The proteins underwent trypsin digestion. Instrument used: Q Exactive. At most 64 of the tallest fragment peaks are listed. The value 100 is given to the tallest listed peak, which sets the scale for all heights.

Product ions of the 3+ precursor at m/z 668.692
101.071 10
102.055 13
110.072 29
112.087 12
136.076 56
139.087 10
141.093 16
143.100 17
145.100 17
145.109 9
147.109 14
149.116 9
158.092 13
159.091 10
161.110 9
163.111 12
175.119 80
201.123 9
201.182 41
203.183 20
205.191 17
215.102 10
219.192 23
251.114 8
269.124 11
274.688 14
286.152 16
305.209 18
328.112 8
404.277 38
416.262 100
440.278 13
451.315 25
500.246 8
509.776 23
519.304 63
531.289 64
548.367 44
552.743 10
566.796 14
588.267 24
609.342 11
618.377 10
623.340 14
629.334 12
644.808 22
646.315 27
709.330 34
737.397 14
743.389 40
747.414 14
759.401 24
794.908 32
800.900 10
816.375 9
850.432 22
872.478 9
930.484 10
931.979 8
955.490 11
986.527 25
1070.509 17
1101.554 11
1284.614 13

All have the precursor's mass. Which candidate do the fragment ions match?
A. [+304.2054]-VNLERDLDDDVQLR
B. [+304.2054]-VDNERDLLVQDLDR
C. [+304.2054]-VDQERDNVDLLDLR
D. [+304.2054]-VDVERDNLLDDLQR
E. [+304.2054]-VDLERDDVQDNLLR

D, that is, [+304.2054]-VDVERDNLLDDLQR. Matched b and y ions by option: 5 for A, 6 for B, 5 for C, 20 for D and 5 for E.

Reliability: near certain
Assigned peaks:
ion	m/z
immonium Q	101.071
immonium E	102.055
immonium R-NH3	112.087
y1-NH3	158.092
y1	175.119
int DV	215.102
y2-NH3	286.152
b1	404.277
y3	416.262
int DVER	500.246
b6 2+	509.776
b2	519.304
y4	531.289
b7 2+	566.796
b3	618.377
b8 2+	623.340
y10 2+	629.334
y5	646.315
b10 2+	737.397
y12 2+	743.389
b4	747.414
y6	759.401
b11 2+	794.908
y13 2+	800.900
y7	872.478
y8	986.527
y9	1101.554